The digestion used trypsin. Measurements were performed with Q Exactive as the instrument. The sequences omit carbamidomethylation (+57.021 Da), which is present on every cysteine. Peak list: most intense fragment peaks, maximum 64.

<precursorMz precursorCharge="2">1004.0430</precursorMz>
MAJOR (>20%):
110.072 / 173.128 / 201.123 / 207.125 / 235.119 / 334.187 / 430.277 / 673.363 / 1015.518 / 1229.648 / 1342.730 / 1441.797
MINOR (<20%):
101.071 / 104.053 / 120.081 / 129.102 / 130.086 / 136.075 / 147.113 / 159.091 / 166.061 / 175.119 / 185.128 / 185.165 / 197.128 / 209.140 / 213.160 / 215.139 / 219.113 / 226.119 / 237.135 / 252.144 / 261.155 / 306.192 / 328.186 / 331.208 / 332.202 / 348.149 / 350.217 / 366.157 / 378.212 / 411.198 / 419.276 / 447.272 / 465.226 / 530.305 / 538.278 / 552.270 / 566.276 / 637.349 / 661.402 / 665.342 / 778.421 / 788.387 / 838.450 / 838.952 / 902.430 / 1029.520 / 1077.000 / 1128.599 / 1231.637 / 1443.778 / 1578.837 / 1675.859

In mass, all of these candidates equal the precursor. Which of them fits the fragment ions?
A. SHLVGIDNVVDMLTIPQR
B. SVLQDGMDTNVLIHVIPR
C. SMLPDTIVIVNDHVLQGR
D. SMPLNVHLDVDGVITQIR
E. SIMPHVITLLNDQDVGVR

Candidate E.

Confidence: 99%
Identified fragments:
175.119	y1+
331.208	y3+
430.277	y4+
673.363	y6+
788.387	y7+
902.430	y8+
1015.518	y9+
1128.599	y10+
1229.648	y11+
1342.730	y12+
1441.797	y13+
838.450	y15++
201.123	b2+
566.276	b5+
665.342	b6+
778.421	b7+
173.128	a2+
538.278	a5+
637.349	a6+
185.165	int. VI-CO
197.128	int. IT-H2O
207.125	int. PH-CO
209.140	int. HV-CO
213.160	int. VI
215.139	int. IT
235.119	int. PH
237.135	int. HV
334.187	int. PHV
350.217	int. HVI
366.157	int. MPH
447.272	int. PHVI
465.226	int. MPHV
661.402	int. PHVITL
101.071	Imm-Q
104.053	Imm-M
110.072	Imm-H
838.952	y15++ isotope